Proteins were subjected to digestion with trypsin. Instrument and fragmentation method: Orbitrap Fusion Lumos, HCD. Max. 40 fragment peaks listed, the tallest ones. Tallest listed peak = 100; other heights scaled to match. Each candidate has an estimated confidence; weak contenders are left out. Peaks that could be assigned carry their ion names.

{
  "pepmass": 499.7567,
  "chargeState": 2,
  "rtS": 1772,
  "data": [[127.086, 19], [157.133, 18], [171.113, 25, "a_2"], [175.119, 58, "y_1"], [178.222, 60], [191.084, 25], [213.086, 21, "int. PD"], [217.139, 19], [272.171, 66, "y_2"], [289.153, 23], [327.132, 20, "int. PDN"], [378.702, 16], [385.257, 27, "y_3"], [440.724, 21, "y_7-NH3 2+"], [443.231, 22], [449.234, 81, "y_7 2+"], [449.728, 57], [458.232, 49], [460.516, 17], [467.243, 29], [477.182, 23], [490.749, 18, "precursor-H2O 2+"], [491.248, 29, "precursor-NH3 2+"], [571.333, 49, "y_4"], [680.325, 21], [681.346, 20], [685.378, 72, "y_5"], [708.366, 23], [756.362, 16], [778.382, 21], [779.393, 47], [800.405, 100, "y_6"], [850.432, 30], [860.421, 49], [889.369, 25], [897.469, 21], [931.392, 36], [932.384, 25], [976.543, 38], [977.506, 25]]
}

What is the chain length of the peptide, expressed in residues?
Residue count: 8.

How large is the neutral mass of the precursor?
(m/z − 1.00728) × 2 = 997.499 Da.

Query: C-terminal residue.
R = arginine.

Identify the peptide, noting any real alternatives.
1) TPDNWIPR, 0.99

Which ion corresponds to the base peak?
The ion at m/z 800.405 is y_6, corresponding to the last 6 residues (DNWIPR), charge 1+.